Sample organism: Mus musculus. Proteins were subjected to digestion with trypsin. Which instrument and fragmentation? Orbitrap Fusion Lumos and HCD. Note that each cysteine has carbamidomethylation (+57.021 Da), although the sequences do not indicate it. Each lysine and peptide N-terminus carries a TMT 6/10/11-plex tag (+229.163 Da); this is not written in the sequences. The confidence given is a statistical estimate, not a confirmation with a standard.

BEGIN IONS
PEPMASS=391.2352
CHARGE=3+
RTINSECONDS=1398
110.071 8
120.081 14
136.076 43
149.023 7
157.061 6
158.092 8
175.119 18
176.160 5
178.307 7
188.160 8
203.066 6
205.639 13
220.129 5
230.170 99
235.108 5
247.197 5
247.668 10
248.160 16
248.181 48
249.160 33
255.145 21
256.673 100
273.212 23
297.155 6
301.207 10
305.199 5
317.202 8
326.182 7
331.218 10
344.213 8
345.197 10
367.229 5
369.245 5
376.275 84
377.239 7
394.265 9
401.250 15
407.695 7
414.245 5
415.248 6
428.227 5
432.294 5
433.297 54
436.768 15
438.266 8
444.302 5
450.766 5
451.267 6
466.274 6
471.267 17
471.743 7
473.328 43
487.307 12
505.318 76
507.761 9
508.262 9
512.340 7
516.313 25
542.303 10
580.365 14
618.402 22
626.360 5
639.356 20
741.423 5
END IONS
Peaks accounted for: F immonium = 120.081 | y(1)-NH3 = 158.092 | y(1) = 175.119 | whole tag = 230.170 | y(2)-NH3 = 255.145 | y(3)-NH3 = 326.182 | b(1) = 377.239 | y(4) = 414.245 | b(6) 2+ = 415.248 | b(7) 2+ = 450.766 | b(7) 2+ isotope = 451.267 | y(5) = 471.267 | b(2)-NH3 = 516.313 | y(6) = 542.303 | y(7) = 639.356 | b(5)-NH3 = 741.423
Proposed sequence: FRPAGAAPR
Confidence in the match: 0.99
Elemental formula: C50[13C]4H87N16[15N]O12
Monoisotopic mass: 1170.6825 Da
Share of listed intensity explained: 25%
Backbone bonds with an ion: 8 of 8
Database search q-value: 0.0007
From protein: Small ribosomal subunit protein eS26 (Rps26, P62855)
Protein's organism: Mus musculus
Precursor neutral mass: 1170.684 Da
Order taken from the database: none